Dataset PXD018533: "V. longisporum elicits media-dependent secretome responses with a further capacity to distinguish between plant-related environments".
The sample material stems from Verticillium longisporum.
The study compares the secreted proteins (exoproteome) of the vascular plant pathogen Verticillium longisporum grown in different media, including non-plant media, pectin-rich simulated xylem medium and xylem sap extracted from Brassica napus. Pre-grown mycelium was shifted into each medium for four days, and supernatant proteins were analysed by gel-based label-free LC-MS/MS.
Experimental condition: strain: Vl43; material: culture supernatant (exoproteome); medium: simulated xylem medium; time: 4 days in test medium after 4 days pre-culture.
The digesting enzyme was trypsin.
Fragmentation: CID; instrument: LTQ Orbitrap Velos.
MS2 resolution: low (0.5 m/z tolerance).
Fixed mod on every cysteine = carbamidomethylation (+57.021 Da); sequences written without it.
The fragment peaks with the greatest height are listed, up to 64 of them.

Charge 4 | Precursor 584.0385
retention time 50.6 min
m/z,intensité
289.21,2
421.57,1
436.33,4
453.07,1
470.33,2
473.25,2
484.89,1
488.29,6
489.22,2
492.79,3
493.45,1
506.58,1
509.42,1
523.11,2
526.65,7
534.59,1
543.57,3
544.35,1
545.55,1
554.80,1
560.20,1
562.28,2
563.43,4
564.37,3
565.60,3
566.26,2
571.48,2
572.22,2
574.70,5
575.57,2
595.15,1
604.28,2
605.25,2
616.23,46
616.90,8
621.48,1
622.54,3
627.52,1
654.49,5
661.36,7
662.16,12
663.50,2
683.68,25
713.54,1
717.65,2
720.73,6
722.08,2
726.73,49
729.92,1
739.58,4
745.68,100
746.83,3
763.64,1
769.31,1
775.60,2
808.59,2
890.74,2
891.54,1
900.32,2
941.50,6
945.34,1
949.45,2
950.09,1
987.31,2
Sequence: VGESDPAKDLNYVHWSVFGGR
Match probability: 0.99
Not ruled out: none
PTMs: none
Elemental formula: C105H153N29O32
Theoretical neutral mass: 2332.1236 Da
Precursor mass error: +0.5 ppm
Cleavages seen: 7 of 20
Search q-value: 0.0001
Measured neutral mass: 2332.125 Da
Order not shown by the fragments: S4-D5, P6-L10, N11-W15, S16-V17, F18-R21
Fragment matches: 436.33 is y4 | 622.54 is y6 +SV | 661.36 is y11^2 | 616.23 is y16^3 | 683.68 is y18^3 +SD | 726.73 is y19^3 +E | 745.68 is y20^3 +G | 488.29 is b5 | 489.22 is b5 iso1